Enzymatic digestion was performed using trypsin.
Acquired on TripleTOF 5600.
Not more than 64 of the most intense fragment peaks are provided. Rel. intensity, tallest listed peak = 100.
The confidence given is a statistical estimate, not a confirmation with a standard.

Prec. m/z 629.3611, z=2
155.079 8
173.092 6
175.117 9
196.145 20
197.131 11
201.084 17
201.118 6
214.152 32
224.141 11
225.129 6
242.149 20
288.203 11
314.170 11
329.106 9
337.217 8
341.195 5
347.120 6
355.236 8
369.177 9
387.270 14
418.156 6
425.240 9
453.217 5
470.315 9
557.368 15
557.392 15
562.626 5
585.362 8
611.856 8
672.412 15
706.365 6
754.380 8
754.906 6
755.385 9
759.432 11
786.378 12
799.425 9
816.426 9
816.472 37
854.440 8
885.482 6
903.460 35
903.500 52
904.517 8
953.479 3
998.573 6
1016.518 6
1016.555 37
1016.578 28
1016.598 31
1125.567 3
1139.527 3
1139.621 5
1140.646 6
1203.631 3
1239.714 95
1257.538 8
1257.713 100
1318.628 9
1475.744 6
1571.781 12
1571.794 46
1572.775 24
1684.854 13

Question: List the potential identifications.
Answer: QILSGSDAVVLR (confidence 99%)

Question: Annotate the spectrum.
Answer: 175.117 (y1), 214.152 (a2), 224.141 (b2-H2O), 242.149 (b2), 288.203 (y2), 337.217 (b3-H2O), 347.120 (int(SGSD)), 355.236 (b3), 387.270 (y3), 425.240 (b4-NH3), 557.368 (y5), 672.412 (y6), 754.380 (b8-H2O), 759.432 (y7), 799.425 (y8-NH3), 816.472 (y8), 854.440 (b9-NH3), 885.482 (y9-H2O), 903.500 (y9), 953.479 (b10-NH3), 998.573 (y10-H2O), 1016.578 (y10), 1257.713 (precursor)